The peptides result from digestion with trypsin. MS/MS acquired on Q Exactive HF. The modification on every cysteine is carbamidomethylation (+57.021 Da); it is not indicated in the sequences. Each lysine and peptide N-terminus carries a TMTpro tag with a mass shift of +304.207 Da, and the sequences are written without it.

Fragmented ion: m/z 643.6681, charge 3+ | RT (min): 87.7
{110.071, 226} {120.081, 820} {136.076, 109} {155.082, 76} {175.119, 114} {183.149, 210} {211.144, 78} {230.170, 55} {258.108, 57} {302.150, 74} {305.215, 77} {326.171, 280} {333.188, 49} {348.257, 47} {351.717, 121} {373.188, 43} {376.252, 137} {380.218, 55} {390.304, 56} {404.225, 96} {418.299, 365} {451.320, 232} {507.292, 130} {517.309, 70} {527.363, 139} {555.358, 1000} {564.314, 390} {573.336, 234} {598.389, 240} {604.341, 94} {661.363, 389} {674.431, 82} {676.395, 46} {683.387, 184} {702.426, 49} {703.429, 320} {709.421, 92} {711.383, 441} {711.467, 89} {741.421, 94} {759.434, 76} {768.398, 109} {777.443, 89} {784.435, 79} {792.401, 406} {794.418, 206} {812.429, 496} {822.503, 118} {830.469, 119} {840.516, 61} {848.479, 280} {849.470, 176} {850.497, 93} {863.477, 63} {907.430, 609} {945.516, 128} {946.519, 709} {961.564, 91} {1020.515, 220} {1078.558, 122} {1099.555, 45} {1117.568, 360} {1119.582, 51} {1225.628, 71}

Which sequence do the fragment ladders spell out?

The precursor appears at m/z 643.6681 with charge 3+; its neutral mass is 1927.982 Da.

For the y series, read from the C-terminus and start from water plus a proton (19.018):
y1 175.119: +156.101 = R
y3 333.188: +158.069 = maybe A + S, or G + T; order not shown
y4 404.225: +71.037 = A
y5 517.309: +113.084 = L/I
y6 604.341: +87.032 = S
y7 661.363: +57.022 = G
y8 792.401: +131.038 = M
y9 907.430: +115.029 = D
y10 1020.515: +113.085 = L/I
y11 1117.568: +97.053 = P
The last y ion falls 811.42 short of MH+, which corresponds to a stretch of undetermined residues

b ions in order from the N-terminus, measured from a proton (1.007):
b1 376.252: +375.245 = A with the terminal +304.21
b2 507.292: +131.040 = M
b3 564.314: +57.022 = G
b4 711.383: +147.069 = F
b5 812.429: +101.046 = T

Sequence with mass gaps: AMGFTPLDMGSLA<gap 158.069>R. Leu and Ile weigh the same, so both are written L.

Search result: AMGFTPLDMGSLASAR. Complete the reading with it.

- SA: calculated 158.069, observed 158.069
Peptide mass: 1927.982 Da (calculated).

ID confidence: 99%
Fragment ions: 120.08 imm(F) | 175.12 y1 | 183.15 PL-28 internal | 211.14 PL internal | 305.22 cleaved tag | 326.17 PLD internal | 333.19 y3 | 348.26 a1 | 376.25 b1 | 404.23 y4 | 507.29 b2 | 517.31 y5 | 564.31 b3 | 604.34 y6 | 661.36 y7 | 683.39 a4 | 711.38 b4 | 784.44 a5 | 792.40 y8 | 794.42 b5-18 | 812.43 b5 | 907.43 y9 | 1020.52 y10 | 1099.56 y11-18 | 1117.57 y11 | 1119.58 b8-18